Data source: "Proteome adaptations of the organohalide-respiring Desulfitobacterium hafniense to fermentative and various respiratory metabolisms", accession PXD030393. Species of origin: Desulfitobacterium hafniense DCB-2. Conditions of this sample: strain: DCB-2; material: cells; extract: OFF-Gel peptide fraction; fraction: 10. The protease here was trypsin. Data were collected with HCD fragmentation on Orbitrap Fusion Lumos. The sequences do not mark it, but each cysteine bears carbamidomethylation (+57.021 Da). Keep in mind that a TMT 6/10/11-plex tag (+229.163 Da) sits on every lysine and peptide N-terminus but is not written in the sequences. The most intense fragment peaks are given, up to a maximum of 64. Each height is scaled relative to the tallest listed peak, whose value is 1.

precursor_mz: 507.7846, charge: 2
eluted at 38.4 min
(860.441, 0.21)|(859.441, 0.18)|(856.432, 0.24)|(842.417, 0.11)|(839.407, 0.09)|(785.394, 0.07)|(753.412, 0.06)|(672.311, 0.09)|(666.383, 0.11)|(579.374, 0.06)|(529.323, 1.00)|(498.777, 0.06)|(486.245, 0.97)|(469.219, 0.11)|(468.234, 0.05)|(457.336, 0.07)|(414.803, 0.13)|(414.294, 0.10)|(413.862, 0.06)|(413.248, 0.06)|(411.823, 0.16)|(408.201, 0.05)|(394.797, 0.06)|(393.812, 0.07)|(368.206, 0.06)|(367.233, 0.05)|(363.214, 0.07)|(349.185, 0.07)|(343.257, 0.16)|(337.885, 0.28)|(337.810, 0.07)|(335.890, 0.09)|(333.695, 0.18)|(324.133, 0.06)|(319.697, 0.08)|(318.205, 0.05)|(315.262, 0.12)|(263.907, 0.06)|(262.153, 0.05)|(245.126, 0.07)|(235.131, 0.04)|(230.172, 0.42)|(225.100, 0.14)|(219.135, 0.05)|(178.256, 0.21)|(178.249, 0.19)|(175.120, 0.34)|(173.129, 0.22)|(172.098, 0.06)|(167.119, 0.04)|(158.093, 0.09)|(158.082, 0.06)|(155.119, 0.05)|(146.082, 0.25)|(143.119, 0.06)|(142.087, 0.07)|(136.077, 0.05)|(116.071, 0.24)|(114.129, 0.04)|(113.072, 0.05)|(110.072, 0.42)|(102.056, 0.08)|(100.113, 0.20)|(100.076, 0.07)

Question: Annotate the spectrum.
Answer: 175.12 y1 +R; 262.15 y2 +S; 349.19 y3 +S; 486.25 y4 +H; 672.31 y6 +AD; 343.26 b1 +L; 414.29 b2 +A; 529.32 b3 +D; 666.38 b4 +H; 333.70 b4^2; 753.41 b5 +S; 158.09 y1-17; 245.13 y2-17; 468.23 y4-18; 469.22 y4-17; 368.21 b5-18^2; 315.26 a1; 498.78 precursor-18^2; 225.10 HS internal; 324.13 ADH internal; 110.07 H immonium; 230.17 whole tag

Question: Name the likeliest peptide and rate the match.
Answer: LADHSSR (prob. 99%)